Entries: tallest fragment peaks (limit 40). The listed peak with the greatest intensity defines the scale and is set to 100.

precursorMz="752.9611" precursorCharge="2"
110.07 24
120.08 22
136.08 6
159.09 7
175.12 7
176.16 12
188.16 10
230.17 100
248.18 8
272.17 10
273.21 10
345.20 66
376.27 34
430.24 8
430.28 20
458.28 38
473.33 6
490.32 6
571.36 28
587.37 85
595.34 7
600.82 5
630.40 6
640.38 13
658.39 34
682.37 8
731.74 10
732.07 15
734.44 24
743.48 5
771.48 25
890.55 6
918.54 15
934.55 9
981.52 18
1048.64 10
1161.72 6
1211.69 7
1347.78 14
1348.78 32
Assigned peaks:
m/z 120.08: immonium F
m/z 230.17: tag ion
m/z 345.20: b1
m/z 376.27: y1
m/z 430.28: a2
m/z 458.28: b2
m/z 490.32: y2
m/z 571.36: b3
m/z 587.37: y3
m/z 630.40: a4
m/z 640.38: b4-H2O
m/z 658.39: b4
m/z 734.44: y4
m/z 743.48: a5
m/z 771.48: b5
m/z 890.55: a6
m/z 918.54: b6
m/z 934.55: y6
Likeliest peptide: [TMT6plex]-DILSLFPNK[TMT6plex]
Estimated probability: 0.99
Chemical formula: C65[13C]8H119N13[15N]2O18; Precursor error: +0.7 ppm; Backbone bonds with an ion: 8 of 8; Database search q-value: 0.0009; Source protein: LNS2/PITP domain-containing protein (NEMVEDRAFT_v1g129610, A7SS75); Residues: 128-136; Species: Nematostella vectensis; Neutral mass: 1503.908 Da

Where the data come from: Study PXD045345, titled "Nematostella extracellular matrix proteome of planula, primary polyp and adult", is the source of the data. Sample species: Nematostella vectensis. Conditions of this sample: material: decellularized mesoglea (extracellular matrix). Cleavage enzyme: trypsin. The measurements were made on Q Exactive.